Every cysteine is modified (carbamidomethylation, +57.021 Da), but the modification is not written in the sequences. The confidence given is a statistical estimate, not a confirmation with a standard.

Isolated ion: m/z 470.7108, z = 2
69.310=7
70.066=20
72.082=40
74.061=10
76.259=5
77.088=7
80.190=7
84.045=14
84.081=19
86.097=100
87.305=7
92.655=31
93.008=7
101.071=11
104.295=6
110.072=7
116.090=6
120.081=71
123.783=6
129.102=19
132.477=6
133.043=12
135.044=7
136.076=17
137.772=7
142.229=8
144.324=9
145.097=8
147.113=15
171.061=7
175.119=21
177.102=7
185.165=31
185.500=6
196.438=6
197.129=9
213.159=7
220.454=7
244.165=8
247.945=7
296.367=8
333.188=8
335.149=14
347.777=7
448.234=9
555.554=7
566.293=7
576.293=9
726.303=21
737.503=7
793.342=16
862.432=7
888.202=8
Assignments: imm. L/I (86.097), imm. F (120.081), y1 (175.119), y6 (793.342), y2 (335.149), imm. Q-NH3 (84.045), imm. C(cam) (133.043), imm. Q (101.071), y3 (448.234), y4 (576.293), a2 (177.102)
Assignment: FGCQICR, secure
Modifications: only the fixed ones
Formula: C38H61N13O11S2
Mass error: +1.7 ppm
Share of listed intensity explained: 39%
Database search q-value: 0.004
Protein match: Prostamide/prostaglandin F synthase (prxl2b, A0A671W319)
Location: 41-47
Neutral mass: 939.407 Da

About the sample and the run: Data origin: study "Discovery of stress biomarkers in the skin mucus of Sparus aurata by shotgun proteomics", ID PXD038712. The sample was sourced from Sparus aurata. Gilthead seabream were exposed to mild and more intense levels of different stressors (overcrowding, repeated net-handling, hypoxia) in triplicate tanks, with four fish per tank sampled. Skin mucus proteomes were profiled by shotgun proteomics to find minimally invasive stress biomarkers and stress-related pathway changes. Experimental condition: material: skin mucus; treatment: hypoxia. Enzyme used for proteolysis: trypsin. Spectra from Q Exactive.